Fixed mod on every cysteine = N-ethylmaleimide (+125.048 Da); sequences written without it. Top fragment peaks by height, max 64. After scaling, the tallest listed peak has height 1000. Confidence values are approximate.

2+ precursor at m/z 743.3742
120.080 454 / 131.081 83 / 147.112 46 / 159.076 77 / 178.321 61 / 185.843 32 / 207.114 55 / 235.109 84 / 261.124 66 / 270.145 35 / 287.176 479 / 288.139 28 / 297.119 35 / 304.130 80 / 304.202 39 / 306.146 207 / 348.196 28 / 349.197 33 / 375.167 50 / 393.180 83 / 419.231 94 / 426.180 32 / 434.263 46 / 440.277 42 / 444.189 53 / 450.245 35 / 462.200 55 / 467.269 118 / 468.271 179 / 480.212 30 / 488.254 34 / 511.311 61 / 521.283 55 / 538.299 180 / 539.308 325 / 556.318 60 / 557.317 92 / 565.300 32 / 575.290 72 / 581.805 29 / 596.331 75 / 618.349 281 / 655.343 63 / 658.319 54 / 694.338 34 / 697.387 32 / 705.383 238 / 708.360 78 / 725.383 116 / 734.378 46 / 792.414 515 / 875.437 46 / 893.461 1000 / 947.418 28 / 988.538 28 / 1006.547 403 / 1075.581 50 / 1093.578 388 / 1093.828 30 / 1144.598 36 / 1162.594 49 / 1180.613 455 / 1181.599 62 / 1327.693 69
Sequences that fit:
  SAFSSLTSSPSSSLK [confident]
Modifications: none
Molecular formula: C63H104N16O25
Mass error: -1.3 ppm
Explained intensity: 64%
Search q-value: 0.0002
Order not fixed by the main ion series: S1-A2, P10-S11, S12-L14
Labelled peaks: y1 at 147.112 | y4 at 434.263 | y6 at 618.349 | y7 at 705.383 | y8 at 792.414 | y9 at 893.461 | y10 at 1006.547 | y11 at 1093.578 | y12 at 1180.613 | y13 at 1327.693 | b2 at 159.076 | b3 at 306.146 | b4 at 393.180 | b5 at 480.212 | b7 at 694.338 | y10-H2O at 988.538 | y11-H2O at 1075.581 | y12-H2O at 1162.594 | y12-H2O^2+ at 581.805 | y13-H2O^2+ at 655.343 | b3-H2O at 288.139 | b4-H2O at 375.167 | b5-H2O at 462.200 | b6-H2O at 575.290 | a2 at 131.081 | precursor-H2O^2+ at 734.378 | internal FS-CO at 207.114 | internal FS at 235.109 | immonium F at 120.080

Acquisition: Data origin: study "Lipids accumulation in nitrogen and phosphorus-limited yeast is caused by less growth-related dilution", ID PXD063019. Organisms in this study: Yarrowia lipolytica and Rhodotorula toruloides. Cryomilled cells lysed in SDS, reduced, NEM-alkylated, methanol-chloroform precipitated, UPS2 spiked, LysC/trypsin digested, medium-pH reverse-phase fractionated into 24 fractions; label-free DDA on nLC-1200 with Orbitrap Fusion Lumos, 90-min gradient. The sample: strain: IFO0880; material: cells; method: label-free data-dependent acquisition, Orbitrap Fusion Lumos. Digestion of the proteins employed trypsin. Fragmentation was done with HCD.